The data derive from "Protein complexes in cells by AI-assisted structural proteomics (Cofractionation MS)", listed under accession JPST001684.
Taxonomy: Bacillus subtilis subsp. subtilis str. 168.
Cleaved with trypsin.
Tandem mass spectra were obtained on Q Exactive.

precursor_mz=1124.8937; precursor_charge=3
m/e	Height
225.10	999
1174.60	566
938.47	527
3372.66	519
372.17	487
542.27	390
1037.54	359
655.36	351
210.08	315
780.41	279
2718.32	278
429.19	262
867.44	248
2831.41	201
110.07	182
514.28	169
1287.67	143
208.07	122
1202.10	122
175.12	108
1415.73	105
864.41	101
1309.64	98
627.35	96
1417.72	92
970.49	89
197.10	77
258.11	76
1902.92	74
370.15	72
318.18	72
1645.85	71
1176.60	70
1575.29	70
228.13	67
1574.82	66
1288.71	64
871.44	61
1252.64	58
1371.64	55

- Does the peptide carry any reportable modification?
  No modification to report.

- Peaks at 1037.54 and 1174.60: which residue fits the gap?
  The residue mass of histidine (H) is 137.06, which matches the gap of 137.06.

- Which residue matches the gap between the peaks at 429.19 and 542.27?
  They sit 113.08 apart, and that matches leucine or isoleucine (L/I) (residue mass 113.08).

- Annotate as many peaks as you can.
  175.12 (y1), 780.41 (y6), 867.44 (y7), 938.47 (y8), 1037.54 (y9), 1174.60 (y10), 1287.67 (y11), 1415.73 (y12), 1645.85 (y14), 1202.10 (y21(2+)), 2718.32 (y24), 2831.41 (y25), 225.10 (b2), 372.17 (b3), 429.19 (b4), 542.27 (b5), 655.36 (b6), 871.44 (b8), 970.49 (b9), 1371.64 (b13), 864.41 (b16(2+)), 197.10 (a2), 514.28 (a5), 3372.66 (p), 228.13 (internal-VQ), 258.11 (internal-QE), 318.18 (internal-FGL), 110.07 (immonium H)

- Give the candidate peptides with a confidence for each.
  - SHFGLITDVDNATVQEMVQLHVASPYMLTR [99%]

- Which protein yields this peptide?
  Uncharacterized oxidoreductase YmfI (ymfI, O31767), residues 89 to 118.

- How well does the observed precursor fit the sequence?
  We calculate m/z 1124.8954, so the error is -1.5 ppm.